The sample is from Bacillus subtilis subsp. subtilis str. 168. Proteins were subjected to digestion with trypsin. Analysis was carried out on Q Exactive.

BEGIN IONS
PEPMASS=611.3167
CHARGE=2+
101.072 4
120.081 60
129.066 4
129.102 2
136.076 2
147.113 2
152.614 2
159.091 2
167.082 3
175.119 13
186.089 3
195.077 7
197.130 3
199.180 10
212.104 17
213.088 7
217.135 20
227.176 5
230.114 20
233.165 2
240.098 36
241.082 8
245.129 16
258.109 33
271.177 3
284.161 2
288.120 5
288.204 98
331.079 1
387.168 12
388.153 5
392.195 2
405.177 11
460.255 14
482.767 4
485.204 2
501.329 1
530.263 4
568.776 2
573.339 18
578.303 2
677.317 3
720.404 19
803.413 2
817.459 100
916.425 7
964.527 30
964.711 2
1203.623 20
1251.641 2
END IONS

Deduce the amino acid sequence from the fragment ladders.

In neutral form, the 2+ precursor at m/z 611.3167 has a mass of 1220.619 Da.

y series, C-terminal residue first, counted from water plus a proton (19.018):
y1 175.119: +156.101 = R
y2 288.204: +113.085 = L/I
y4 460.255: +172.051 = perhaps D + G (order unknown)
y5 573.339: +113.084 = L/I
y6 720.404: +147.065 = F
y7 817.459: +97.055 = P
y8 964.527: +147.068 = F
Mass difference, last y ion to MH+: 257.10 = perhaps A + W, or E + Q (order unknown)

From the N-terminus, the b series, with one proton (1.007) as its origin:
b2 258.109: +257.102 = perhaps A + W, or E + Q (order unknown)
b3 405.177: +147.068 = F

Combined: [gap 257.102]FPFL[gap 172.051]LR. These steps give only the mass of each gap. Leu and Ile weigh the same, so both are written L.

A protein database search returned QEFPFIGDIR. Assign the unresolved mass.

- QE: calculated 257.101, observed 257.102
- GD: calculated 172.048, observed 172.051
Total: 1220.619 Da calculated, 1220.619 Da from the precursor.

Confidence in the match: 99%
Fragment matches:
* 101.07 = a1
* 120.08 = immonium F
* 175.12 = y1
* 217.14 = int. FP-CO
* 230.11 = a2
* 240.10 = b2-H2O
* 241.08 = b2-NH3
* 245.13 = int. FP
* 258.11 = b2
* 271.18 = y2-NH3
* 288.20 = y2
* 387.17 = b3-H2O
* 388.15 = b3-NH3
* 392.20 = int. FPF
* 405.18 = b3
* 460.26 = y4
* 482.77 = y8++
* 485.20 = b4-NH3
* 530.26 = int. PFIGD
* 573.34 = y5
* 720.40 = y6
* 817.46 = y7
* 916.43 = b8-H2O
* 964.53 = y8